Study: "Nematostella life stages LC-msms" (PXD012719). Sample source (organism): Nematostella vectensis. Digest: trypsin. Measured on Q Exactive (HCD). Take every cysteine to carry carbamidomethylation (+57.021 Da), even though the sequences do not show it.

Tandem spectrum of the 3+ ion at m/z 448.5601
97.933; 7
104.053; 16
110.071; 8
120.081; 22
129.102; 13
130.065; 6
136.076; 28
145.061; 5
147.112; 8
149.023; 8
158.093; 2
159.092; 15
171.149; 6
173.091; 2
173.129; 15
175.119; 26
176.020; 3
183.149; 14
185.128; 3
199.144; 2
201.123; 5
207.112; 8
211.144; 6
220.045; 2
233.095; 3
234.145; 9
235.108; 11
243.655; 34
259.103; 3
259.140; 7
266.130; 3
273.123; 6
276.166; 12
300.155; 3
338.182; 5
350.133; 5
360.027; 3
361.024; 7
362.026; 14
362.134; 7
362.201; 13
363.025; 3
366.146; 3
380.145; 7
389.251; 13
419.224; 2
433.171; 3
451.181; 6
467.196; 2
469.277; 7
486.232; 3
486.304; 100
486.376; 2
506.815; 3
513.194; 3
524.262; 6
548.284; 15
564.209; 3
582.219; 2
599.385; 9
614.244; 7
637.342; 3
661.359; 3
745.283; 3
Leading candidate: YAYDTMLPITR
Chance of being right: 99%
Mods: none
Chemical formula: C61H94N14O18S
Precursor mass error: -0.5 ppm
Bonds covered: 8 of 10
Residues whose order the peaks leave open: Y1-A2, Y3-D4
Marked peaks: {"imm(M)": 104.053, "imm(Y)": 136.076, "y1-NH3": 158.093, "y1": 175.119, "internal LP-CO": 183.149, "a2": 207.112, "internal LP": 211.144, "internal TM": 233.095, "b2": 235.108, "y4^2+": 243.655, "y2-NH3": 259.140, "y2": 276.166, "internal AYD": 350.133, "internal YDT-H2O": 362.134, "internal YDT": 380.145, "y3": 389.251, "internal AYDT": 451.181, "y4-NH3": 469.277, "y4": 486.304, "b4": 513.194, "y5": 599.385, "b5": 614.244, "b6": 745.283}